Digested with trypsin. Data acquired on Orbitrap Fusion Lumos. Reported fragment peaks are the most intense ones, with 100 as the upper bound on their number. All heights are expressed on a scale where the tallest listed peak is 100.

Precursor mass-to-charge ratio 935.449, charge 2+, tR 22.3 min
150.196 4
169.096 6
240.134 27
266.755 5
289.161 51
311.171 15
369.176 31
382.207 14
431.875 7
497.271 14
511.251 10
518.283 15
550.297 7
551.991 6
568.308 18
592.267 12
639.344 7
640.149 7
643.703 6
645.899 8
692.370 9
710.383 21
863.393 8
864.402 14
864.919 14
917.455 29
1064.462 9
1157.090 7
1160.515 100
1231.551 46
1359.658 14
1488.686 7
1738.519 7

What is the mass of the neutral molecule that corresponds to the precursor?
With 1.00728 as the proton mass, (m/z − 1.00728) × 2 = 1868.883 Da.

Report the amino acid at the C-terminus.
Arginine (R)

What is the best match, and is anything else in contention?
AAPAAEKAPEAAAETSN[+0.9840]GGR, secure

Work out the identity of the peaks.
169.096,int(AP)
240.134,b3
289.161,y3
311.171,b4
369.176,int(PAAE)
382.207,b5
497.271,int(PAAEK)
511.251,b6
568.308,int(PAAEKA)
592.267,y6
639.344,b7
692.370,b8-H2O
710.383,b8
1160.515,y12
1231.551,y13
1359.658,y14
1488.686,y15